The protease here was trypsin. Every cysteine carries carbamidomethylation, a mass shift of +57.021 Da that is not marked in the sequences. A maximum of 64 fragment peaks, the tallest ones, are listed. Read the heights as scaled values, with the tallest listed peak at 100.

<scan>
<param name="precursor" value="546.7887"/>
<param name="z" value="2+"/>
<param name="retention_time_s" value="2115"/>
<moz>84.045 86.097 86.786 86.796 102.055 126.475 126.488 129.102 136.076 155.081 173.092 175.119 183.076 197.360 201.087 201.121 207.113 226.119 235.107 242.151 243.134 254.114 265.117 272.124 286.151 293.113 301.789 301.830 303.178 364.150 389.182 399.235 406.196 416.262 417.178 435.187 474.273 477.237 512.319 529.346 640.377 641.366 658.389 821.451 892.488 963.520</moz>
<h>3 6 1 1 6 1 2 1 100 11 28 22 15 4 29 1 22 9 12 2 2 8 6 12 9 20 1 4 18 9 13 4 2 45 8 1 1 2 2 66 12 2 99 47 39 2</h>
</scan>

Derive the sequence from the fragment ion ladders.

The precursor at m/z 546.7887, charge 2+, has a neutral mass of 1091.563 Da.

Starting from water plus a proton (19.018), the y series reads from the C-terminus:
y1 175.119: +156.101 = R
y2 303.178: +128.059 = Q
y3 416.262: +113.084 = L/I
y4 529.346: +113.084 = L/I
y5 658.389: +129.043 = E
y6 821.451: +163.062 = Y
y7 892.488: +71.037 = A
y8 963.520: +71.032 = A
Last y -> MH+ (whole peptide): 129.05 = E

b series, N-terminal residue first, counted from a proton (1.007):
b2 201.087: +200.080 = a gap consistent with A + E
b3 272.124: +71.037 = A
b4 435.187: +163.063 = Y

The matching sequence is EAAYEIIQR, which has a calculated mass of 1091.561 Da. Note that the steps do not separate L from I.

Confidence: 99%
Fragment assignments:
y_1	175.119
y_2	303.178
y_3	416.262
y_4	529.346
y_5	658.389
y_6	821.451
y_7	892.488
y_8	963.520
b_2	201.087
b_3	272.124
b_4	435.187
y_2-NH3	286.151
y_3-NH3	399.235
y_4-NH3	512.319
y_5-H2O	640.377
y_5-NH3	641.366
b_2-H2O	183.076
b_3-H2O	254.114
b_4-H2O	417.178
a_1	102.055
a_2	173.092
internal AY-CO	207.113
internal AY	235.107
internal IQ	242.151
internal EI	243.134
internal YE-CO	265.117
internal YE	293.113
internal AYE	364.150
internal YEI	406.196
internal AYEI	477.237
Imm-E-H2O	84.045
Imm-L/I	86.097
Imm-Y	136.076